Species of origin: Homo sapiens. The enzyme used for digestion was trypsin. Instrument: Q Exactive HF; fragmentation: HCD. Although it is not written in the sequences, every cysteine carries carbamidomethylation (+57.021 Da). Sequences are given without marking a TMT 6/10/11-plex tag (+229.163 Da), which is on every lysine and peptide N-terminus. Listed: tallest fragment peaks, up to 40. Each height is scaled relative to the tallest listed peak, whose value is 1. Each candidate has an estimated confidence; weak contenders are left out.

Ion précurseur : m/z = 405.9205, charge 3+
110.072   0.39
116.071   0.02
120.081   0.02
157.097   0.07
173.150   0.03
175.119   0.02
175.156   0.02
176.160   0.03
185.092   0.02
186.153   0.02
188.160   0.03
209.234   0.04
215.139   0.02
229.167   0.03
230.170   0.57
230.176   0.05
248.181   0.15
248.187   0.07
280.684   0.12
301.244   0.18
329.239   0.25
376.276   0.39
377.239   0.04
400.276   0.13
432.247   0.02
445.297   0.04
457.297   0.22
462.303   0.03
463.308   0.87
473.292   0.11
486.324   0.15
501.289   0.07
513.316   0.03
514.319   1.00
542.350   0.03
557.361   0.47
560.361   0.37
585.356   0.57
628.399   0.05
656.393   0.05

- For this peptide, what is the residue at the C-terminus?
  The residue is lysine (K).

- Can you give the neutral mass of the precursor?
  Computed: 1214.740 Da. Method: (m/z − 1.00728) × 3.

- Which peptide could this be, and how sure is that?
  VAGGAAPSK
Certainty: probable

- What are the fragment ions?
  157.097 is PS-28 internal | 185.092 is PS internal | 230.170 is whole tag | 280.684 is y3^2 | 301.244 is a1 | 329.239 is b1 | 376.276 is y1 | 400.276 is b2 | 445.297 is y2-18 | 457.297 is b3 | 463.308 is y2 | 486.324 is a4 | 514.319 is b4 | 542.350 is y3-18 | 557.361 is a5 | 560.361 is y3 | 585.356 is b5 | 628.399 is a6 | 656.393 is b6